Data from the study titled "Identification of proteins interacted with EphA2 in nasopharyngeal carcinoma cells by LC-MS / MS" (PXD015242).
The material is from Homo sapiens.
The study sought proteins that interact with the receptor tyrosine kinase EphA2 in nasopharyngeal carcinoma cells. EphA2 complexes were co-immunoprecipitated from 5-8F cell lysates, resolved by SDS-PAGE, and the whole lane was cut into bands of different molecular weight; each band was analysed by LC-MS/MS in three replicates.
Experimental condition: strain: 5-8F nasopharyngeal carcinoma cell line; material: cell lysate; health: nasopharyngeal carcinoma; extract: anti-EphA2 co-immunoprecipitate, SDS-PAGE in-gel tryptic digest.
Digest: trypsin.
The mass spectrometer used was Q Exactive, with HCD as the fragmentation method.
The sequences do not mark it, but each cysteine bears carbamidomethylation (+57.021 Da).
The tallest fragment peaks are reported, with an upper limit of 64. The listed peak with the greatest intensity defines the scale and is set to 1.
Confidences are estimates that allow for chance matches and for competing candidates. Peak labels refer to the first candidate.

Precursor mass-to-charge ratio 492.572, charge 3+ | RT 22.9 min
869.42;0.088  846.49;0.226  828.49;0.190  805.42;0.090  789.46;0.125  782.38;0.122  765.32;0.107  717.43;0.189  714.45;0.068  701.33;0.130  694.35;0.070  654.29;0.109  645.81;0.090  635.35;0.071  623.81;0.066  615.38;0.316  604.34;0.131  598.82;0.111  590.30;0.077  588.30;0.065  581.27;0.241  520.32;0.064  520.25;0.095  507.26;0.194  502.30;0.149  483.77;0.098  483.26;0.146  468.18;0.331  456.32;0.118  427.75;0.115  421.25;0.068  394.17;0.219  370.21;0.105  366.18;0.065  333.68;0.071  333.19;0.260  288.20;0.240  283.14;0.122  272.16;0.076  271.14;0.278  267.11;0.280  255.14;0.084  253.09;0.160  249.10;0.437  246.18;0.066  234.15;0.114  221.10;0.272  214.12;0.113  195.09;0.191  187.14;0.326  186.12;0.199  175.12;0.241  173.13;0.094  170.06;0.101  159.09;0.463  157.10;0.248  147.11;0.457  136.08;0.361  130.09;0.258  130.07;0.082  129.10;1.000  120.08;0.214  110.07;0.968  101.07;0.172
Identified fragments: {"y1": 147.11, "y2": 234.15, "y3": 394.17, "y4": 507.26, "y5": 654.29, "b4": 468.18, "b5": 581.27, "b6": 694.35, "y1-H2O": 129.10, "y1-NH3": 130.09, "y5-CH4SO": 590.30, "y6-NH3": 765.32, "internal HDI": 366.18, "immonium Q": 101.07, "immonium H": 110.07}
Ranking:
  SQHDILQM[Oxidation]ICSK: 99%
Elemental formula: C60H102N18O21S2
Share of listed intensity explained: 35%
Backbone bonds with an ion: 8 of 11
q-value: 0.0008